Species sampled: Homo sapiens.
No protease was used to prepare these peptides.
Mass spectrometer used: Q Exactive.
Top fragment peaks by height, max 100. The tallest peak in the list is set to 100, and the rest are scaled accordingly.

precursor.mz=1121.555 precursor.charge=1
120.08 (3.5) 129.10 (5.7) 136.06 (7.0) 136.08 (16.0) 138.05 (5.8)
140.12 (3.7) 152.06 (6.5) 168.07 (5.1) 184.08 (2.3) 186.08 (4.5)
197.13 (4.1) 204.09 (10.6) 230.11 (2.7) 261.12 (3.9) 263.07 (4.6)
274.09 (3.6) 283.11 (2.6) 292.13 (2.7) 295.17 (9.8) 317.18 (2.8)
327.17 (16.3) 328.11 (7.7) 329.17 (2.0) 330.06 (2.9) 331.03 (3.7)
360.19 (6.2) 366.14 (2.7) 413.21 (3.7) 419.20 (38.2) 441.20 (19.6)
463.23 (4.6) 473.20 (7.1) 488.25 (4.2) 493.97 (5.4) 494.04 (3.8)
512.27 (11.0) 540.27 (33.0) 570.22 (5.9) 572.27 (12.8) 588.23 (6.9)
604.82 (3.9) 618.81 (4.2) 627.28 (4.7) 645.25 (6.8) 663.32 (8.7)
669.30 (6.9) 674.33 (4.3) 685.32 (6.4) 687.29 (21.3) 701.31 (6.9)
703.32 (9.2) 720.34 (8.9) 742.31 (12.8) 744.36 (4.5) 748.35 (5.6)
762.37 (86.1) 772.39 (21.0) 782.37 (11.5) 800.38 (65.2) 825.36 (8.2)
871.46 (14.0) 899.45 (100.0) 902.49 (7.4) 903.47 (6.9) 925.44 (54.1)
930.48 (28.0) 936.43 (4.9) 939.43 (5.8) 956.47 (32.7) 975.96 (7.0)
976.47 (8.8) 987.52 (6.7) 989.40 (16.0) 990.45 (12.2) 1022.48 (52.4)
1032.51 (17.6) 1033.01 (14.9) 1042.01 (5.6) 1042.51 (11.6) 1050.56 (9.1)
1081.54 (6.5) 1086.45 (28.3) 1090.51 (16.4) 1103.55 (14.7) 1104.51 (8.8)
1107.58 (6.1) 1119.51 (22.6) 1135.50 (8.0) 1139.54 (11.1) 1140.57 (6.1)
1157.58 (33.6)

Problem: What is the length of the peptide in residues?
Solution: 10 amino acid residues.

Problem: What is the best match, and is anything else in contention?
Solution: VPYPDDLVGF
Chance of being right: 99%

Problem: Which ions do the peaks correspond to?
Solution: immonium F 120.08 | immonium Y 136.08 | b2 197.13 | int(PY) 261.12 | int(PDD) 328.11 | b3 360.19 | int(PDDL) 441.20 | int(PYPD) 473.20 | int(PDDLV) 540.27 | b5 572.27 | b6-H2O 669.30 | b6 687.29 | int(PYPDDL) 701.31 | y7-H2O 744.36 | y7 762.37 | a7 772.39 | b7-H2O 782.37 | b7 800.38 | a8 871.46 | b8 899.45 | y8 925.44 | b9 956.47 | y9 1022.48 | precursor-H2O 1103.55 | precursor-NH3 1104.51

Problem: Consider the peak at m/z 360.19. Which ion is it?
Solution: The ion b3 gives the peak at m/z 360.19; it corresponds to the first 3 residues (VPY), charge 1+.